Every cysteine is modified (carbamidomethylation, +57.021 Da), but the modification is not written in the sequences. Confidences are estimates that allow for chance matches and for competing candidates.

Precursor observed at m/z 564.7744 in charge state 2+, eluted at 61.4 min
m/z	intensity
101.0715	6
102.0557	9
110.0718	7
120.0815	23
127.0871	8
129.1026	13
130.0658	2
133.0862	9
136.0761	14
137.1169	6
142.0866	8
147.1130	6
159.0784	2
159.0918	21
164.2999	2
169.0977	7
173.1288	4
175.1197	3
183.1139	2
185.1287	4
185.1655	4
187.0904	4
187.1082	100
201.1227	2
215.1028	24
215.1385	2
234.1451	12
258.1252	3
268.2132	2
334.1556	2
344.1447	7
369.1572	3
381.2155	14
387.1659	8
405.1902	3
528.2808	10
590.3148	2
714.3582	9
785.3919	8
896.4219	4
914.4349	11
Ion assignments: imm(E) 102.0557 | imm(F) 120.0815 | y(1)-H2O 129.1026 | y(1) 147.1130 | imm(W) 159.0918 | a(2) 187.1082 | b(2) 215.1028 | y(2) 234.1451 | int AW 258.1252 | int WF 334.1556 | b(3) 344.1447 | int EAW-H2O 369.1572 | y(3) 381.2155 | int EAW 387.1659 | int AWF 405.1902 | y(4) 528.2808 | y(5) 714.3582 | y(6) 785.3919 | y(7)-H2O 896.4219 | y(7) 914.4349
Peptide candidates:
  DVEAWFFSK [99%]
PTMs: none; Formula: C55H73N11O15; Precursor error: +4.9 ppm; Intensity explained: 74%; Bond coverage: 7 of 8; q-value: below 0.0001; From protein: Keratin, type I cytoskeletal 15 (KRT15, P19012); Observed mass: 1127.534 Da; Residues the ladder does not order: D1-V2

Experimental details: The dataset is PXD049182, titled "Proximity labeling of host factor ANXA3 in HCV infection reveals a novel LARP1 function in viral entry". SILAC-labeled Huh7.5 cells, biotin labeling, streptavidin pull-down of mixed light/heavy lysates, SDS-PAGE and in-gel trypsin digestion; nanoAcquity C18 60 min gradient, Q Exactive DDA top15 HCD. Experimental condition: organism: Homo sapiens; hepatitis C virus; strain: Huh7.5; material: cell lysate streptavidin pull-down; extract: biotinylated proteins, streptavidin enrichment, in-gel trypsin digest. Protease: trypsin. The peptide ions were fragmented by HCD; the mass spectrometer was Q Exactive.